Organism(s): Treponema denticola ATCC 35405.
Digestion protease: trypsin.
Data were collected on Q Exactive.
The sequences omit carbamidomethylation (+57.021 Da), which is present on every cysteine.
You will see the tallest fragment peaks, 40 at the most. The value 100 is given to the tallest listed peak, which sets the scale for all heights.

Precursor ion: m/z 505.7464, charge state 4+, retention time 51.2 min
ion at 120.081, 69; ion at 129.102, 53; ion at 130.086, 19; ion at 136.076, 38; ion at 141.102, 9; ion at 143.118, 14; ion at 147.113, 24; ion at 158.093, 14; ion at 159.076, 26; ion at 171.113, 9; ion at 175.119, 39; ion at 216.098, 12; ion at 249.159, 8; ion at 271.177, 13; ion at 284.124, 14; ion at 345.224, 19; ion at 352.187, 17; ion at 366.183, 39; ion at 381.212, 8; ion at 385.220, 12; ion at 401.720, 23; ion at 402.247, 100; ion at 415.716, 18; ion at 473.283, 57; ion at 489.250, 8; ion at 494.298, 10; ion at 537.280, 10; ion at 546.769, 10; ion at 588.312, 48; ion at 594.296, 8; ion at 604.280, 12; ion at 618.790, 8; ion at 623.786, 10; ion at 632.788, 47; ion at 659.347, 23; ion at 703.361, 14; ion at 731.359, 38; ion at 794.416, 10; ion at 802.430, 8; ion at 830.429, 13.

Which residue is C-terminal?
R, arginine.

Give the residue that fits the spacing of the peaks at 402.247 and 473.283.
gap=71.036; residue=alanine (A); residue mass=71.037

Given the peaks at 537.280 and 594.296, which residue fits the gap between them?
Spacing 57.016 -> glycine (G), residue mass 57.021.

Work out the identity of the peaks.
120.08 [imm F]; 143.12 [internal LG-CO]; 158.09 [y1-NH3]; 159.08 [b2]; 171.11 [internal LG]; 175.12 [y1]; 216.10 [b3]; 271.18 [y2-NH3]; 284.12 [internal PAD]; 345.22 [y3]; 366.18 [b8++]; 385.22 [y4-NH3]; 402.25 [y4]; 415.72 [b9++]; 473.28 [y5]; 489.25 [b10++]; 537.28 [b6]; 546.77 [b11++]; 588.31 [y6]; 594.30 [b7]; 604.28 [b12++]; 623.79 [b13-H2O++]; 632.79 [b13++]; 659.35 [y7]; 703.36 [a8]; 731.36 [b8]; 802.43 [a9]; 830.43 [b9]

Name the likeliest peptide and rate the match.
1. TGGAHLGHVFDDGPADAGGLR (prob. 99%)

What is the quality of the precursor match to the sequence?
Calc. m/z 505.7462, error +0.3 ppm.

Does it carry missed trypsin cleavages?
No site was missed.

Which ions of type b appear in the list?
b2, b3, b6, b7, b8, b9, b10, b11, b12 and b13.